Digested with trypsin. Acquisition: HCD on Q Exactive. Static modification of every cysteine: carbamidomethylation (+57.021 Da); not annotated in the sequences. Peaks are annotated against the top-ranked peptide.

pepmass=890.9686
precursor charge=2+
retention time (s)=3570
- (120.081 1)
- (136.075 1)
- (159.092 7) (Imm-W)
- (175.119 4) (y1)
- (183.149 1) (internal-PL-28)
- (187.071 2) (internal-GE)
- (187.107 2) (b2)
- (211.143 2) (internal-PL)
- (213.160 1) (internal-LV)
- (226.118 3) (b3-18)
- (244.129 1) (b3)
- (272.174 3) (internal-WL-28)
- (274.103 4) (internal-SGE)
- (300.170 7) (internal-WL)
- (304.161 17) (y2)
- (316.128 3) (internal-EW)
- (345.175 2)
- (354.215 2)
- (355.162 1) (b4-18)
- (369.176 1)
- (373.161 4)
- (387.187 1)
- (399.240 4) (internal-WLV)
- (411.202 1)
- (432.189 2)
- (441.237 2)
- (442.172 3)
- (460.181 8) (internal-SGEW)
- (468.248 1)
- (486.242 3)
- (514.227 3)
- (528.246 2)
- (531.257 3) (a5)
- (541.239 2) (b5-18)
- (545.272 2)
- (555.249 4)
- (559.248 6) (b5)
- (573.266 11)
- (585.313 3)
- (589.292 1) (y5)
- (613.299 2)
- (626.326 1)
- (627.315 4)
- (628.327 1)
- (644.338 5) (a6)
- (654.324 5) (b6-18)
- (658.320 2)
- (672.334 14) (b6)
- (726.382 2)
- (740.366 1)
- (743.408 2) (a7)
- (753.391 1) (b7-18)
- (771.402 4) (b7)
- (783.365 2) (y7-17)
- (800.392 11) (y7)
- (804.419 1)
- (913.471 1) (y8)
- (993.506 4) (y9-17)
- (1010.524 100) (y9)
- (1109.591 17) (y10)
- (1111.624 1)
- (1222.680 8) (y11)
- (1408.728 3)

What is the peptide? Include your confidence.
VSGEWLVPLPNGLDER
Match probability: 0.99

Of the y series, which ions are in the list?
y1, y2, y5, y7, y8, y9, y10 and y11.